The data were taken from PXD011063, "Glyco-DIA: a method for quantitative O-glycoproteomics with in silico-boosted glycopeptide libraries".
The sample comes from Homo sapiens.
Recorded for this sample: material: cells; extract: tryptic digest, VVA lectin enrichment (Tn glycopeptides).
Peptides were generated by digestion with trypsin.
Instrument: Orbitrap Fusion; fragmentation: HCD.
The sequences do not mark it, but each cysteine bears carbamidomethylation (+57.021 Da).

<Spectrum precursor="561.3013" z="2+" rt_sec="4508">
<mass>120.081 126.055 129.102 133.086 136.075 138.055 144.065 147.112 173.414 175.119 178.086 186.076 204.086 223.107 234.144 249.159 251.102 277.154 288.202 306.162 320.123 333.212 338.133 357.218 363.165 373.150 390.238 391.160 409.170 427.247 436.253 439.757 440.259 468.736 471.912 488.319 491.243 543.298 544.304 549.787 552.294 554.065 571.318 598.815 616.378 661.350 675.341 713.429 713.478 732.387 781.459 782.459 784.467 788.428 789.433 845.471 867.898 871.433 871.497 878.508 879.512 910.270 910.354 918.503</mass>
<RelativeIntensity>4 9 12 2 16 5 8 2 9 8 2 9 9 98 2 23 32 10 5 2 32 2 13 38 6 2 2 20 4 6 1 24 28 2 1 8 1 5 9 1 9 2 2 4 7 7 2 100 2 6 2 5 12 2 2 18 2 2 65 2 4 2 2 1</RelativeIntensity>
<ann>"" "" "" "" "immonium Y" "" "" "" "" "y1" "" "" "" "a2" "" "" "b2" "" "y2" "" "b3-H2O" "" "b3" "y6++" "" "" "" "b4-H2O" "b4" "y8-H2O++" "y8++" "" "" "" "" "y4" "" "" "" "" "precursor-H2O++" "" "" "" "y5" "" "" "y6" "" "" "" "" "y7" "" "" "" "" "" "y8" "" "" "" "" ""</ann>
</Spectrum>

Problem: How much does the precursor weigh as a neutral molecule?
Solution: 1120.588 Da, i.e. (m/z − 1.00728) × 2.

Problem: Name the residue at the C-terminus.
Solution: Arginine, i.e. R.

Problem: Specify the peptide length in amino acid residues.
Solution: 10 residues long.

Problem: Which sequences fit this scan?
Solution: SYSAPQSLLR 99%

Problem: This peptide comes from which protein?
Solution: Zinc finger protein 865 (ZNF865, P0CJ78), residues 449 to 458.

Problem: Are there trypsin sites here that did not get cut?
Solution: No site was missed.

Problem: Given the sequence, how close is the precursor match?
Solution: That is an error of +0.3 ppm, since the calculated m/z is 561.3011.

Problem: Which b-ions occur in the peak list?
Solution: b2, b3 and b4.